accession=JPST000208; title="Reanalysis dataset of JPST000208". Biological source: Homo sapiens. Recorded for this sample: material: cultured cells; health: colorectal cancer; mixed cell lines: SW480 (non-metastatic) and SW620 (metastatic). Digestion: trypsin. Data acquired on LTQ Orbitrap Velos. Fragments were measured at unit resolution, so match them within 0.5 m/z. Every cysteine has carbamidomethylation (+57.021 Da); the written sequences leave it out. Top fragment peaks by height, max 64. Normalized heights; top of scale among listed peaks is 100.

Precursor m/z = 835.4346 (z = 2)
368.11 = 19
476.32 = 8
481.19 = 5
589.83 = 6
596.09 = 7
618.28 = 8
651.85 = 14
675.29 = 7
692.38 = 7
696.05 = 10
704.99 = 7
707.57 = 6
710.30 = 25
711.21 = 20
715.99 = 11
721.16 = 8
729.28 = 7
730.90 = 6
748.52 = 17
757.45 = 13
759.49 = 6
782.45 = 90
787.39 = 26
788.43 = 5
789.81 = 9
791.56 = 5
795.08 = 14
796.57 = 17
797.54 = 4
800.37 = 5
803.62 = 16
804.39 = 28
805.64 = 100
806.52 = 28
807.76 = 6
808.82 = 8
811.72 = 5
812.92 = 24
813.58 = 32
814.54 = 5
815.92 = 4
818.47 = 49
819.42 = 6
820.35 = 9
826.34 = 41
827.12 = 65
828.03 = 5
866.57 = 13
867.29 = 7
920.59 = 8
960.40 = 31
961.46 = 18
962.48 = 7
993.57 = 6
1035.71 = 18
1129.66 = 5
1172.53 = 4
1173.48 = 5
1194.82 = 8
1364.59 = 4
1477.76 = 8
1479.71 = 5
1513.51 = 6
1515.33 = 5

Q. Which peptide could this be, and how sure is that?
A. [Gln->pyro-Glu]-QQQLHGERPHLTSR
Chance of being right: 99%

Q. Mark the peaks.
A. 476.32 is y4, 710.30 is y6, 866.57 is y7, 651.85 is y11++, 715.99 is y12++, 368.11 is b3, 481.19 is b4, 618.28 is b5, 675.29 is b6, 804.39 is b7, 960.40 is b8, 748.52 is b13++, 692.38 is y6-H2O, 1172.53 is y10-NH3, 787.39 is b7-NH3, 1477.76 is b13-H2O, 826.34 is prec-H2O++, 788.43 is b7-NH3 iso1, 961.46 is b8 iso1

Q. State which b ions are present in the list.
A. b3, b4, b5, b6, b7, b8 and b13.

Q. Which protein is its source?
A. Coiled-coil domain-containing protein 137 (CCDC137, Q6PK04), residues 269 to 282.

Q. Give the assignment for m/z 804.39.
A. The peak at m/z 804.39 is assigned to b7, which represents the first 7 residues (QQQLHGE), charge 1+.

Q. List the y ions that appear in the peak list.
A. y4, y6, y7, y11 and y12.